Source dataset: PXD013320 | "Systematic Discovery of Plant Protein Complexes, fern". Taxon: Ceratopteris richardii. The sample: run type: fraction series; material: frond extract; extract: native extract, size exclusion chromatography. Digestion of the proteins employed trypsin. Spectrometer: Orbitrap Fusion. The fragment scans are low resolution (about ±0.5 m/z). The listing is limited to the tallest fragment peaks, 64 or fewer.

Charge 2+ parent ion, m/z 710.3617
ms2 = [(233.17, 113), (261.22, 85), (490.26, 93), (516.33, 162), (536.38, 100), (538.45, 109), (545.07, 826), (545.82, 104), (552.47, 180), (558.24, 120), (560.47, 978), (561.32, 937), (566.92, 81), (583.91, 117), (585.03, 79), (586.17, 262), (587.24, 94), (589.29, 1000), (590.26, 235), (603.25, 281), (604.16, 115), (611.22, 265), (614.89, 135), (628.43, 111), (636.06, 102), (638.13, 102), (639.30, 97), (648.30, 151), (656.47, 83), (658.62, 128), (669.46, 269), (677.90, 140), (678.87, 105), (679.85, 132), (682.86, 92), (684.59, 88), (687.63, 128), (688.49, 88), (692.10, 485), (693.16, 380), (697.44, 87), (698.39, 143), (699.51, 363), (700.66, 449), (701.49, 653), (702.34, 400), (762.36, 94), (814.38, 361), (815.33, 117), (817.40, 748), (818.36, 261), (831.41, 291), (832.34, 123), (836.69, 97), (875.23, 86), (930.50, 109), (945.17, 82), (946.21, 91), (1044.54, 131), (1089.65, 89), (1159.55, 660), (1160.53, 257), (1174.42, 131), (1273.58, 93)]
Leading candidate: FIDNLDLPMDVK
Match probability: 0.99
Modified residues: none
Molecular formula: C64H102N14O20S
Monoisotopic mass: 1418.7116 Da
Share of listed intensity explained: 42%
Backbone bonds with an ion: 8 of 11
Source protein: Adenylosuccinate lyase (KP509_35G009800, A0A8T2QD41)
Protein positions: 505-516
Fragment matches:
| m/z | ion |
|---|---|
| 233.17 | a2+ |
| 261.22 | b2+ |
| 490.26 | b4+ |
| 589.29 | y5+ |
| 590.26 | y5+ isotope |
| 603.25 | b5+ |
| 604.16 | b5+ isotope |
| 701.49 | prec-H2O++ |
| 702.34 | y6+ |
| 814.38 | b7-NH3+ |
| 815.33 | b7-NH3+ isotope |
| 817.40 | y7+ |
| 818.36 | y7+ isotope |
| 831.41 | b7+ |
| 832.34 | b7+ isotope |
| 930.50 | y8+ |
| 1044.54 | y9+ |
| 1159.55 | y10+ |
| 1160.53 | y10+ isotope |
| 1174.42 | b10+ |
| 1273.58 | b11+ |